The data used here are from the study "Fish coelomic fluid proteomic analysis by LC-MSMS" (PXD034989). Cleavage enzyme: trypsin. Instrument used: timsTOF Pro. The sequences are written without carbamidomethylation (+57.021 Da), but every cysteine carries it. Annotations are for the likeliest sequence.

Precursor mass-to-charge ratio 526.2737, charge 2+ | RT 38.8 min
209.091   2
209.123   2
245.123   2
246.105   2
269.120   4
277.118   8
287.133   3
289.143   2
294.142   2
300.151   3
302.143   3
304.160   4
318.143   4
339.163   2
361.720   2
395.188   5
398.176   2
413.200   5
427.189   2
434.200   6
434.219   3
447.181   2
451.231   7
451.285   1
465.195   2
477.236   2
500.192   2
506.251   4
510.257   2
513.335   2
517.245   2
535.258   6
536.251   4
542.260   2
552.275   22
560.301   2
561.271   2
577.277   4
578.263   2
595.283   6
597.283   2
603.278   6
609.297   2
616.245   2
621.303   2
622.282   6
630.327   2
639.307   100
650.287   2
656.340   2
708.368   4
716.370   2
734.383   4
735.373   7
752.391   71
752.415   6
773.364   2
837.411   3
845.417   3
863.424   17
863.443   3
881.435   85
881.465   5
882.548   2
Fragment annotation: 304.160 y2 +ER, 451.231 y3 +F, 552.275 y4 +T, 639.307 y5 +S, 752.391 y6 +I, 881.435 y7 +E, 300.151 b3 +AVE, 287.133 y2-NH3, 434.200 y3-NH3, 621.303 y5-H2O, 622.282 y5-NH3, 734.383 y6-H2O, 735.373 y6-NH3, 863.424 y7-H2O, 277.118 int(FE), 465.195 int(STFE)
Assignment: AVEISTFER
Probability: 99%
Theoretical neutral mass: 1050.5346 Da
Error: -1.6 ppm
Intensity explained: 73%
Backbone bonds with an ion: 6 of 8
Neutral mass: 1050.533 Da
Stretches of unproven order: A1-V2, E8-R9